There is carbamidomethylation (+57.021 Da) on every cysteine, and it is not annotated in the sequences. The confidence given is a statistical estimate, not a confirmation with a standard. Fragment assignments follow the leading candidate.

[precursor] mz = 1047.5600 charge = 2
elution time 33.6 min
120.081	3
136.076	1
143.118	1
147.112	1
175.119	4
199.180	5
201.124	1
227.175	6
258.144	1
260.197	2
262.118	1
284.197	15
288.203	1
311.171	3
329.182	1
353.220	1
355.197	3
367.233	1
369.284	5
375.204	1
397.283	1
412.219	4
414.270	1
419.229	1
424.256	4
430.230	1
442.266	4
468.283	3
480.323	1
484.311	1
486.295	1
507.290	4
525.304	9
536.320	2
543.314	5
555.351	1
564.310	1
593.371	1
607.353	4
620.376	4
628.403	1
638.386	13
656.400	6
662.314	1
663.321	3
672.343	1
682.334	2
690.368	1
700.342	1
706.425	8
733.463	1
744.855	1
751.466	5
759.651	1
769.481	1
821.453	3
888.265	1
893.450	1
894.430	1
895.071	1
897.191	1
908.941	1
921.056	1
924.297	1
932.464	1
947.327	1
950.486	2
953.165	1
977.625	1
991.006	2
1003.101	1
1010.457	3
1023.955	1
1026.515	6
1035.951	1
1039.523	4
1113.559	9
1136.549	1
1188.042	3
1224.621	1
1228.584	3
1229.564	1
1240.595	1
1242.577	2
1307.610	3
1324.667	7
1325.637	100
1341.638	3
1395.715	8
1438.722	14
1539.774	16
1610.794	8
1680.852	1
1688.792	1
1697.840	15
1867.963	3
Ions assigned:
mz,ion
175.119,y1 +R
288.203,y2 +L
536.320,y4 +TF
607.353,y5 +A
706.425,y6 +V
821.453,y7 +D
950.486,y8 +E
1113.559,y9 +Y
1228.584,y10 +N[Deamidated]
1325.637,y11 +P
663.321,y11++
1438.722,y12 +L
1539.774,y13 +T
1610.794,y14 +A
1697.840,y15 +S
1867.963,y17 +GL
227.175,b2 +LI
284.197,b3 +G
397.283,b4 +L
484.311,b5 +S
555.351,b6 +A
656.400,b7 +T
769.481,b8 +L
638.386,b7-H2O
751.466,b8-H2O
199.180,a2
369.284,a4
628.403,a7
201.124,int LS
258.144,int GLS
329.182,int GLSA
419.229,int VATF
120.081,imm(F)
136.076,imm(Y)
Peptide: LIGLSATLPN[Deamidated]YEDVATFLR [99%]
Modified residues: deamidation on N10
Chemical formula: C96H152N22O30
Monoisotopic mass: 2093.1045 Da
Share of listed intensity explained: 66%
Source protein: U5 small nuclear ribonucleoprotein 200 kDa helicase (SNRNP200, O75643)
Neutral mass: 2093.105 Da

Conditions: Taxon: Homo sapiens. Recorded for this sample: run type: fraction series; strain: HEK293; material: cells; fraction: 09. The proteins underwent trypsin digestion. Spectra were acquired by HCD fragmentation.